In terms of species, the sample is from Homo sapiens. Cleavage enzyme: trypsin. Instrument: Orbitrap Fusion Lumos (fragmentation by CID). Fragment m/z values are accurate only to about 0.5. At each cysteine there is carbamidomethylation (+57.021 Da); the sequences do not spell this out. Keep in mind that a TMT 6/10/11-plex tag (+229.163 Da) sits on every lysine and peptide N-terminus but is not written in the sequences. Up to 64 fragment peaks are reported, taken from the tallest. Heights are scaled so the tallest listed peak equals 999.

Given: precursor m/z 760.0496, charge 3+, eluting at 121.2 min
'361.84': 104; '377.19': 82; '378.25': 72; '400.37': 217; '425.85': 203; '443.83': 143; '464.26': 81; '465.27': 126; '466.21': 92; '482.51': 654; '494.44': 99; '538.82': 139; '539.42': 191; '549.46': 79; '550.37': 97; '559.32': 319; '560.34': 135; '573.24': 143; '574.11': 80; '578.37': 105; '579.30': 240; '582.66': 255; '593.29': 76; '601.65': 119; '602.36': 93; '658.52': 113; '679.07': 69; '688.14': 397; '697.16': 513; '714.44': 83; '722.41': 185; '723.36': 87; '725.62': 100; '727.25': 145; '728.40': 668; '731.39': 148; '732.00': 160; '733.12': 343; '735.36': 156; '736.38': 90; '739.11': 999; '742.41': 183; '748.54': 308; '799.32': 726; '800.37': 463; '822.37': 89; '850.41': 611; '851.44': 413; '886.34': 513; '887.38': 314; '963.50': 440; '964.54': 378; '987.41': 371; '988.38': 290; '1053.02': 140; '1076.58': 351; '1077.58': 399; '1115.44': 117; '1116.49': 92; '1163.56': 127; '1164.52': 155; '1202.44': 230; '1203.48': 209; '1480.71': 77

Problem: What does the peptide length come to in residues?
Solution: 17 residues.

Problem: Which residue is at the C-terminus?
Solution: It is arginine (R).

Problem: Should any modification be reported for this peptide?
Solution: Yes, record oxidation on M15.

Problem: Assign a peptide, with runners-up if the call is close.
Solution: ESLYQLLSQTSPENM(+15.99)HR
Estimated probability: 99%

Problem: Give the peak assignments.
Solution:
ion	m/z
y4	573.24
y6	799.32
y6²⁺	400.37
y7	886.34
y7²⁺	443.83
y8	987.41
y8²⁺	494.44
y9	1115.44
y10	1202.44
y10²⁺	601.65
y11²⁺	658.52
b3	559.32
b4	722.41
b4²⁺	361.84
b5	850.41
b5²⁺	425.85
b6	963.50
b7	1076.58
b7²⁺	538.82
b8	1163.56
b8²⁺	582.66
b10²⁺	697.16
y9-H2O²⁺	549.46
b10-H2O²⁺	688.14
b11-H2O²⁺	731.39
b3 iso1	560.34
b4 iso1	723.36
y6 iso1	800.37
b5 iso1	851.44
y7 iso1	887.38
y8 iso1	988.38
y9 iso1	1116.49
y10 iso1	1203.48